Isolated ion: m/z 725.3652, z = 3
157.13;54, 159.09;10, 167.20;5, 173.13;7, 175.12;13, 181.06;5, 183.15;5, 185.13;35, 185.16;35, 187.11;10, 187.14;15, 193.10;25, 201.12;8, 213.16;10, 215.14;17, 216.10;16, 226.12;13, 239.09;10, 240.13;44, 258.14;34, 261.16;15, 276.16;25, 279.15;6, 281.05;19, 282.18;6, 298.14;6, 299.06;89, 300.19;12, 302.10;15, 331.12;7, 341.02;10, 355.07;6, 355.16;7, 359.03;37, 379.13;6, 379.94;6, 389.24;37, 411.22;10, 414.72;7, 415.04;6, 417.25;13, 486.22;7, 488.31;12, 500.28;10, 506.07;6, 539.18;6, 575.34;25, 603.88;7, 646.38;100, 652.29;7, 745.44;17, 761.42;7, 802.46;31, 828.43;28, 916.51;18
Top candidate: ALADDVTLTNDENGVASVIEK
Conf.: confident, 99%
Runners-up: n/a
Modified residues: none
Chemical formula: C91H152N24O37
Mass error: -0.6 ppm
Share of listed intensity explained: 44%
Species: Priestia megaterium
Assignments:
157.13;54 <a2>, 159.09;10 <?>, 167.20;5 <?>, 173.13;7 <?>, 175.12;13 <?>, 181.06;5 <?>, 183.15;5 <?>, 185.13;35 <b2>, 185.16;35 <?>, 187.11;10 <?>, 187.14;15 <?>, 193.10;25 <?>, 201.12;8 <?>, 213.16;10 <?>, 215.14;17 <?>, 216.10;16 <?>, 226.12;13 <?>, 239.09;10 <?>, 240.13;44 <?>, 258.14;34 <y2-H2O>, 261.16;15 <?>, 276.16;25 <y2>, 279.15;6 <?>, 281.05;19 <?>, 282.18;6 <internal SVI-H2O>, 298.14;6 <?>, 299.06;89 <?>, 300.19;12 <internal SVI>, 302.10;15 <internal ADD>, 331.12;7 <internal TND>, 341.02;10 <?>, 355.07;6 <?>, 355.16;7 <?>, 359.03;37 <?>, 379.13;6 <?>, 379.94;6 <?>, 389.24;37 <y3>, 411.22;10 <?>, 414.72;7 <?>, 415.04;6 <?>, 417.25;13 <?>, 486.22;7 <b5>, 488.31;12 <y4>, 500.28;10 <?>, 506.07;6 <?>, 539.18;6 <?>, 575.34;25 <y5>, 603.88;7 <?>, 646.38;100 <y6>, 652.29;7 <?>, 745.44;17 <y7>, 761.42;7 <?>, 802.46;31 <y8>, 828.43;28 <?>, 916.51;18 <y9>

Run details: The specimen is from Priestia megaterium NBRC 15308 = ATCC 14581. Recorded for this sample: strain: NBRC 15308 (ATCC 14581). Enzymatic digestion was performed using trypsin. These spectra were measured on Q Exactive.